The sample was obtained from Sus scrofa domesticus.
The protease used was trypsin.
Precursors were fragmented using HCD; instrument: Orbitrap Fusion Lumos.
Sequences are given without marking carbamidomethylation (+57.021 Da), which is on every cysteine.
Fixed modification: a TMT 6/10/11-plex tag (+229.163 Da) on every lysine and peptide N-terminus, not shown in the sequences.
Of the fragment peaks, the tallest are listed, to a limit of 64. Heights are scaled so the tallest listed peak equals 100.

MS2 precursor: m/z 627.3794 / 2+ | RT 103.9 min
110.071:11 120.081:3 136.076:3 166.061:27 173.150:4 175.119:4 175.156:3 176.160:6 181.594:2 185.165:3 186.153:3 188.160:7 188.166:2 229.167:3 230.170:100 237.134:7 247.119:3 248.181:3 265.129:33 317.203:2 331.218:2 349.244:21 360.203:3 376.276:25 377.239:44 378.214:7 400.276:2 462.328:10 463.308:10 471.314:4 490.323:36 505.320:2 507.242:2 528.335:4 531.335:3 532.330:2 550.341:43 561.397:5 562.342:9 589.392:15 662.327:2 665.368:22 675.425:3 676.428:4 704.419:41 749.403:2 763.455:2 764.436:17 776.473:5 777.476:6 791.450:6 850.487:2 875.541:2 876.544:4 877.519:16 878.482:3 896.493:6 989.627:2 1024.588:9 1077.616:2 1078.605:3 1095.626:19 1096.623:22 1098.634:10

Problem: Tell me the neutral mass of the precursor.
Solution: Neutral mass = 2 × (m/z − 1.00728) = 1252.744 Da.

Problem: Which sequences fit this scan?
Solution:
- FLVDSSK: 99%

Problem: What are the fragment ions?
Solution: 120.081 -> immonium F | 230.170 -> tag ion | 349.244 -> a1 | 376.276 -> y1 | 377.239 -> b1 | 462.328 -> a2 | 463.308 -> y2 | 490.323 -> b2 | 532.330 -> y3-H2O | 550.341 -> y3 | 561.397 -> a3 | 589.392 -> b3 | 665.368 -> y4 | 676.428 -> a4 | 704.419 -> b4 | 763.455 -> a5 | 764.436 -> y5 | 791.450 -> b5 | 850.487 -> a6 | 877.519 -> y6 | 878.482 -> b6

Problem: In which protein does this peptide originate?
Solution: Glutathione peroxidase (GPX8, A0A8D1ECL2), residues 156 to 162.

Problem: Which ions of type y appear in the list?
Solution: y1, y2, y3, y4, y5 and y6.

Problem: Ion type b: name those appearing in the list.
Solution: b1, b2, b3, b4, b5 and b6.

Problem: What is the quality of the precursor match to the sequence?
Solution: Taking 627.3789 as the calculated m/z, the error equals +0.8 ppm.